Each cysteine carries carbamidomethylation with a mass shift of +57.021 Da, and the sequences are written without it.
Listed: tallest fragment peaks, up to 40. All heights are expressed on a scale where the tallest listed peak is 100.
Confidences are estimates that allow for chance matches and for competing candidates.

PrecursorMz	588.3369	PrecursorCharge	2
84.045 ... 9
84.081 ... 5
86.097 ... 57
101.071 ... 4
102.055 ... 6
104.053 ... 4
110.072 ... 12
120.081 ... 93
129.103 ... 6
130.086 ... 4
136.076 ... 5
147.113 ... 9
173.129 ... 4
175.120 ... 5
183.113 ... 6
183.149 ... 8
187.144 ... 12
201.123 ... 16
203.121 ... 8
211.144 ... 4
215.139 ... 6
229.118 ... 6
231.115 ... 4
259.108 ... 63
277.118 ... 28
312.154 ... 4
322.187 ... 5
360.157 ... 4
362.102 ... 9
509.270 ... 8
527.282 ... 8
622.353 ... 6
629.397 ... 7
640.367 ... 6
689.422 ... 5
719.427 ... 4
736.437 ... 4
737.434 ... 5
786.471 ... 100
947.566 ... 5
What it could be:
- (ac)-SFLPGTASLIK - 90%
PTMs: acetylation on the N-terminus
Matched intensity: 75%
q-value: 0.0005
Protein: U6 snRNA-associated Sm-like protein LSm1 (LSM1, A7RYM0)
Organism: Nematostella vectensis
Residues the ladder does not order: S1-F2, G5-I10
Interpreted peaks: 147.113 -> y1, 689.422 -> y7, 786.471 -> y8, 277.118 -> b2, 129.103 -> y1-H2O, 130.086 -> y1-NH3, 259.108 -> b2-H2O, 102.055 -> a1, 173.129 -> internal SL-CO, 183.113 -> internal SL-H2O, 183.149 -> internal LP-CO, 201.123 -> internal SL, 211.144 -> internal LP, 527.282 -> internal PGTASL, 84.081 -> imm(K-NH3), 86.097 -> imm(L/I), 120.081 -> imm(F)

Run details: Sample from Nematostella vectensis. Proteolysis: trypsin. Which instrument? Q Exactive. Where isotope peaks gave a fragment's charge, it was converted to its singly charged m/z.